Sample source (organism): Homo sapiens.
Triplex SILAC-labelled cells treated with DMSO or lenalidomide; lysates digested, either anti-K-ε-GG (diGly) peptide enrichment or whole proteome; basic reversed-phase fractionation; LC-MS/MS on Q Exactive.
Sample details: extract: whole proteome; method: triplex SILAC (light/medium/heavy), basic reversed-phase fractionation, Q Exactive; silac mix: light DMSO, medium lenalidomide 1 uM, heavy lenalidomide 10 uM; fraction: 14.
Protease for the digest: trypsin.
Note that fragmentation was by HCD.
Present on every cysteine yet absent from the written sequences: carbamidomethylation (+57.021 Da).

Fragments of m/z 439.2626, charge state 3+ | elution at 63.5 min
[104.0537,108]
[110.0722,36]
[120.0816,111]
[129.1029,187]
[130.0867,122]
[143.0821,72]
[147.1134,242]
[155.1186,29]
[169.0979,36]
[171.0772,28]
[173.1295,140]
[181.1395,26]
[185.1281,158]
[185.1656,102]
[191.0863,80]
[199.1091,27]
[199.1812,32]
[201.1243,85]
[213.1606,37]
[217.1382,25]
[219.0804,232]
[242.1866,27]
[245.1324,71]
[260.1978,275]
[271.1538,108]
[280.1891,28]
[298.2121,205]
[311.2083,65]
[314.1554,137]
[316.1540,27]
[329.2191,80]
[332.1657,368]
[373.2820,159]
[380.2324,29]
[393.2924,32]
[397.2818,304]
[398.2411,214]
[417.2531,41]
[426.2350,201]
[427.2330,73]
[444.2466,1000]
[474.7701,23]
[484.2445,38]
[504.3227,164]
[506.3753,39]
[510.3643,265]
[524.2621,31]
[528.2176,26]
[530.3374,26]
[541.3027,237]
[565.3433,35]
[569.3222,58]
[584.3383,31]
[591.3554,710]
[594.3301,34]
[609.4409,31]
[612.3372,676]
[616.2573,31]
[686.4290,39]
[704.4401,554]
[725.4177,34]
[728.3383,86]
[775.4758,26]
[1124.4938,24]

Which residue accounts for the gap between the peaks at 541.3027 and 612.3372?
Between the peaks lies a gap of 71.0345, matching alanine (A), for which the residue mass is 71.0371.

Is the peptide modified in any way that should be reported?
No, none.

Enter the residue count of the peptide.
12 amino acid residues.

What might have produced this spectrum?
1) KSIDPALSMLIK, 99%

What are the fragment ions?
{"104.0537": "immonium M", "129.1029": "y1-H2O+", "130.0867": "y1-NH3+", "147.1134": "y1+", "169.0979": "int. PA", "173.1295": "int. SI-CO", "185.1281": "int. AL", "191.0863": "int. SM-CO", "199.1091": "b2-NH3+", "201.1243": "int. SI", "217.1382": "int. ML-CO", "219.0804": "int. SM", "242.1866": "y2-H2O+", "245.1324": "int. ML", "260.1978": "y2+", "271.1538": "b5++", "311.2083": "b3-H2O+", "314.1554": "int. LSM-H2O", "316.1540": "int. SID", "329.2191": "b3+", "332.1657": "int. LSM", "373.2820": "y3+", "426.2350": "b4-H2O+", "444.2466": "b4+", "504.3227": "y4+", "541.3027": "b5+", "584.3383": "a6+", "591.3554": "y5+", "612.3372": "b6+", "686.4290": "y6-H2O+", "704.4401": "y6+", "725.4177": "b7+", "775.4758": "y7+"}

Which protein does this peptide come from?
ESF1 homolog (ESF1, Q9H501), residues 822 to 833.

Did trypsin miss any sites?
1 found, after K1.

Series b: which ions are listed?
b3, b4, b5, b6 and b7.